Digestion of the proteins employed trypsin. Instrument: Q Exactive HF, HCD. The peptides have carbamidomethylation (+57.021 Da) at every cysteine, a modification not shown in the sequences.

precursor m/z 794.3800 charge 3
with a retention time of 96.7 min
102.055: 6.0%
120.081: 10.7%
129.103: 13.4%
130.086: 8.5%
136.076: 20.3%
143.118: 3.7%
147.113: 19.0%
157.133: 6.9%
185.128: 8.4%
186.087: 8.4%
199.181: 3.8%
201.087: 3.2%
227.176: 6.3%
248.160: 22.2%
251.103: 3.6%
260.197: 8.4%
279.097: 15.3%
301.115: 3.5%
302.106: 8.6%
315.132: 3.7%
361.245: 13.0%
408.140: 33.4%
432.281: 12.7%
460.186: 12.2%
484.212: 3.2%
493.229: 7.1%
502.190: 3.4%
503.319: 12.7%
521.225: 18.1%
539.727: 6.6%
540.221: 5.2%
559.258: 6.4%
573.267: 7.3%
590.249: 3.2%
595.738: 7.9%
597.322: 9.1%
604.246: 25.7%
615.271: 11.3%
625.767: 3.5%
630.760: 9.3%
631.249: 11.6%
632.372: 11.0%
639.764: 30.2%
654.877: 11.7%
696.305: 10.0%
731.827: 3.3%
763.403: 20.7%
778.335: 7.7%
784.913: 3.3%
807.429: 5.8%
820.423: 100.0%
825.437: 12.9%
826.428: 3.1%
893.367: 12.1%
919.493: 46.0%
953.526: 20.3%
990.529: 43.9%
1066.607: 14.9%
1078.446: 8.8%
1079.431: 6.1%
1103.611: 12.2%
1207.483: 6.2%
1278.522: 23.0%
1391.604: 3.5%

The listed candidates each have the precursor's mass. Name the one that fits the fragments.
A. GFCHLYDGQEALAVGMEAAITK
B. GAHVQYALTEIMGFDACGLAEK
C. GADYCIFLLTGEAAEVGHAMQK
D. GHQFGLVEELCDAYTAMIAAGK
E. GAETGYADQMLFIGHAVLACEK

A - GFCHLYDGQEALAVGMEAAITK. Matched ions (b and y): 23 for A, 1 for B, 1 for C, 1 for D and 2 for E.

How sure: high
Fragment matches:
mz,ion
102.055,imm(E)
120.081,imm(F)
129.103,y1-H2O
130.086,y1-NH3
136.076,imm(Y)
147.113,y1
157.133,AL-CO internal
185.128,AL internal
186.087,GQ internal
201.087,EA internal
248.160,y2
301.115,DGQ internal
315.132,GQE internal
361.245,y3
432.281,y4
502.190,b4
503.319,y5
539.727,b9++
595.738,b10-NH3++
604.246,b10++
615.271,b5
630.760,b11-H2O++
631.249,b11-NH3++
639.764,b11++
696.305,b12++
731.827,b13++
763.403,y7
778.335,b6
820.423,y8
893.367,b7
919.493,y9
990.529,y10
1078.446,b9
1103.611,y11
1207.483,b10
1278.522,b11
1391.604,b12
Probably co-isolated: YDEIIKEVSSYLK/2 at m/z 793.92, with y2 260.197, b2 279.097, b3 408.140, b4 521.225, y5 597.322, y7 825.437, y8 953.526